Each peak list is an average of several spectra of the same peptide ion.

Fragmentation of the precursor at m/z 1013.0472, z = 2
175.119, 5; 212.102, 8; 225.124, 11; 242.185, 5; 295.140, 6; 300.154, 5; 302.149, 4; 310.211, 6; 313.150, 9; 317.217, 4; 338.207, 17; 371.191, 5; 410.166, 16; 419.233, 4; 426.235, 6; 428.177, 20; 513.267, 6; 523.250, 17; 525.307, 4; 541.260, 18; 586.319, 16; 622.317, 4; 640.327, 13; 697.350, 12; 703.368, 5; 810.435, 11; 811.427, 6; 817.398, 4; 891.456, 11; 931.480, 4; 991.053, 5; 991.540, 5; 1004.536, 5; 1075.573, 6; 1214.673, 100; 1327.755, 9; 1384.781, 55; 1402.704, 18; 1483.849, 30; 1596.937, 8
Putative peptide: DPN[+0.9840]TLVGLPLIALC[+57.0215]QMLR, 99%
Modifications: deamidation on N3 and carbamidomethylation on C14
Theoretical neutral mass: 2024.0799 Da
Bonds covered: 8 of 17
From protein: 7-methyl-GTP pyrophosphatase (yceF, P0A729)
Position in protein: 168-185
Species: Escherichia coli
Labelled peaks: 1214.673 (y10); 1384.781 (y12); 1483.849 (y13); 891.456 (y7); 1327.755 (y11); 1596.937 (y14); 811.427 (b8); 175.119 (y1); 1004.536 (y8)

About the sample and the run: organism=Escherichia coli. Fragmentation: HCD.